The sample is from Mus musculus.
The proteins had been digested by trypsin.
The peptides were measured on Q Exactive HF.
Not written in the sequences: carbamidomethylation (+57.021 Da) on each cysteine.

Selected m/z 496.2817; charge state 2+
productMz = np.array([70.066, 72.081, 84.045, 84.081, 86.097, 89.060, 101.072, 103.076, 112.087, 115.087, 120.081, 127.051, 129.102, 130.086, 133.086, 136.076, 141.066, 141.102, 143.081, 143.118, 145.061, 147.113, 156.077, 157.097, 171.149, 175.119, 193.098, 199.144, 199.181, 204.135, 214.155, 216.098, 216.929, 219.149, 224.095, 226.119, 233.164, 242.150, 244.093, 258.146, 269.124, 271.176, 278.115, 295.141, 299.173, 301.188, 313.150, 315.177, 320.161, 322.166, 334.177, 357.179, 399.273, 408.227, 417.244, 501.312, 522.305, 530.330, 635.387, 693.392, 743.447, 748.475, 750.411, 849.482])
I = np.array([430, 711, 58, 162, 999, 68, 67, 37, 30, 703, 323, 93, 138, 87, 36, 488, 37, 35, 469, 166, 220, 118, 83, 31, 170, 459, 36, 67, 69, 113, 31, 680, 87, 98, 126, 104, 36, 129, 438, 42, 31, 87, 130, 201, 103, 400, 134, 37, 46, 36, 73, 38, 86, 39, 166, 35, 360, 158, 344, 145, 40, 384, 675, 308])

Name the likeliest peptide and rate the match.
1. [Carbamyl]-VVGYIIER (confidence 0.85)

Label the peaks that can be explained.
72.081,imm. V
84.045,imm. E-18
86.097,imm. L/I
112.087,imm. R-17
115.087,a1
129.102,int(VG-28)
136.076,imm. Y
143.081,b1
157.097,int(VG)
175.119,y1
214.155,a2
242.150,b2
271.176,a3
299.173,b3
320.161,int(VGY)
334.177,int(GYI)
417.244,y3
530.330,y4
693.392,y5
750.411,y6
849.482,y7

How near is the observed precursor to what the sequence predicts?
With a calculated m/z of 496.2822, the error comes to -1.0 ppm.

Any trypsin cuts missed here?
Missed sites: 0.